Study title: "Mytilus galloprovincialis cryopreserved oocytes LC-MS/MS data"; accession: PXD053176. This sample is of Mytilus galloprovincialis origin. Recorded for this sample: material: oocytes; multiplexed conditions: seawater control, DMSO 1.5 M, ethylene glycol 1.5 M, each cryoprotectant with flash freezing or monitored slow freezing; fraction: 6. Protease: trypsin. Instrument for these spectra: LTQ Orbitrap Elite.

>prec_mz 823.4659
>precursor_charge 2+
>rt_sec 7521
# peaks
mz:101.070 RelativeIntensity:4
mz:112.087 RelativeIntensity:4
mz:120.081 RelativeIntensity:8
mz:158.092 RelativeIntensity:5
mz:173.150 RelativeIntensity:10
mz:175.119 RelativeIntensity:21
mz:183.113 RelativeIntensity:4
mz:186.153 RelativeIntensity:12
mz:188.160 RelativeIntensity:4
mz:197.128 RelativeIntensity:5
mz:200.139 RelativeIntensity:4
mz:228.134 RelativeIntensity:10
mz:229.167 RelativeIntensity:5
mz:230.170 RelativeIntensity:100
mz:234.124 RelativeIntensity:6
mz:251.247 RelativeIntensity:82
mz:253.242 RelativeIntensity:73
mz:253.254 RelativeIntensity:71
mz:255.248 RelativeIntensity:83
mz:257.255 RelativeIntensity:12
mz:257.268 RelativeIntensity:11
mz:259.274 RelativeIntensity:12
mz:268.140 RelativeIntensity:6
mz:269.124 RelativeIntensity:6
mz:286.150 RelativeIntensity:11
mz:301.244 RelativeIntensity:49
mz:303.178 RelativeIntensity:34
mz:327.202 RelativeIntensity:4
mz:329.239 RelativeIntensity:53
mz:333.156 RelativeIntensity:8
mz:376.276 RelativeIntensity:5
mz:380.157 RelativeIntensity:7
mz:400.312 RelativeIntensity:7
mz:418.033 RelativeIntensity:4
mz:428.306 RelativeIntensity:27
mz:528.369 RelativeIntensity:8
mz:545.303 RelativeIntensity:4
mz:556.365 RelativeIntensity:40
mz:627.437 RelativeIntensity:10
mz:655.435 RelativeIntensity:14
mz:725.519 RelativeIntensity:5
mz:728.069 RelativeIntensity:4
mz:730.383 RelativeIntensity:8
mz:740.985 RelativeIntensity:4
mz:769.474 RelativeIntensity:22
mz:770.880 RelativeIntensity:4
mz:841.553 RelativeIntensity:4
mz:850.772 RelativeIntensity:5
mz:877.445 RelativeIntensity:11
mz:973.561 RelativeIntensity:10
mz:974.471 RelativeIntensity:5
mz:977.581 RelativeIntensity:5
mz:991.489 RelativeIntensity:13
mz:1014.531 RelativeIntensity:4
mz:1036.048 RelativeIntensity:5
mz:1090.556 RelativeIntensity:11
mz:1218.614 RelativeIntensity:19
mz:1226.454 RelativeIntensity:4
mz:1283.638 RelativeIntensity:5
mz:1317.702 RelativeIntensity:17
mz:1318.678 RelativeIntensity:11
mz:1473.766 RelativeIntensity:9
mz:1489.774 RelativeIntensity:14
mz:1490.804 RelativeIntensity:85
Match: (+229.16)-VVQVNFGQLEQR, 0.65; or (+229.16)-VVQVNFGQIEQR, 0.30
The sequence fits with Ile and with Leu.
Neutral mass: 1644.917 Da
Labelled peaks for the first candidate:
175.119,y1 +R
303.178,y2 +Q
545.303,y4 +LE
730.383,y6 +GQ
877.445,y7 +F
991.489,y8 +N
1090.556,y9 +V
1218.614,y10 +Q
1317.702,y11 +V
329.239,b1 +(+229.16)-V
428.306,b2 +V
556.365,b3 +Q
655.435,b4 +V
769.474,b5 +N
973.561,b7 +FG
158.092,y1-NH3
286.150,y2-NH3
974.471,y8-NH3
301.244,a1
400.312,a2
528.369,a3
627.437,a4
327.202,int. VQV
333.156,int. FGQ
101.070,imm Q
112.087,imm R-NH3
120.081,imm F
230.170,intact tag